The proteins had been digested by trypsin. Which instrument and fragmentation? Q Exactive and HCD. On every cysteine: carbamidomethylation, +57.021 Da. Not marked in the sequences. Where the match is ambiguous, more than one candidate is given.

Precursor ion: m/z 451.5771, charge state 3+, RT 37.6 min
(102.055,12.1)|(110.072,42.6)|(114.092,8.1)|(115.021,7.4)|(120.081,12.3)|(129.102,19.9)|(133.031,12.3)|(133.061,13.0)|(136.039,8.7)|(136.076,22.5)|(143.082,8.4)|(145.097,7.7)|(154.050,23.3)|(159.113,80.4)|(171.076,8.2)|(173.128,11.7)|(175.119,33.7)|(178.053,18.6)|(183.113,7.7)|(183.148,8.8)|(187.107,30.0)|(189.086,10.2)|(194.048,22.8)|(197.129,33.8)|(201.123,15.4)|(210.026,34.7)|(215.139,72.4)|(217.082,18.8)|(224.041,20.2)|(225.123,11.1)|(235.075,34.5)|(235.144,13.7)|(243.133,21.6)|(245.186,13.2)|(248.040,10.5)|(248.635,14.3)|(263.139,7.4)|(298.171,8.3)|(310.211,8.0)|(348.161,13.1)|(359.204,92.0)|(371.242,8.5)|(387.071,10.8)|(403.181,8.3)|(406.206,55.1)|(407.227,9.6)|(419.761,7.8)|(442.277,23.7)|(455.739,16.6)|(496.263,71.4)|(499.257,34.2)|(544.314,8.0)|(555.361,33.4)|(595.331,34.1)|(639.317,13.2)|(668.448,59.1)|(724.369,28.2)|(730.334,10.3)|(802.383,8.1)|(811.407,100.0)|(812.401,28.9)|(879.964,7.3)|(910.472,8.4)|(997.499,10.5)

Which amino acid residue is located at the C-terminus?
Residue: arginine (R).

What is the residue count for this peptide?
Number of residues: 12.

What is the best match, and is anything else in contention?
ELISVSEVHPSR
Match probability: 99%

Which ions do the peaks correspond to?
a1 102.055 | immonium H 110.072 | int. SV-CO 159.113 | int. IS-CO 173.128 | y1 175.119 | int. IS-H2O 183.113 | int. SV 187.107 | int. SE-CO 189.086 | int. IS 201.123 | a2 215.139 | int. SE 217.082 | b2-H2O 225.123 | b2 243.133 | y4++ 248.635 | y5++ 298.171 | y3 359.204 | int. SVSE 403.181 | y7++ 406.206 | y8++ 455.739 | y4 496.263 | y9++ 499.257 | y5 595.331 | y6 724.369 | y7 811.407 | y8 910.472 | y9 997.499

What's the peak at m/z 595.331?
The ion y5 gives the peak at m/z 595.331; it corresponds to the last 5 residues (VHPSR), charge 1+.

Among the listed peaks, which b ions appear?
b2.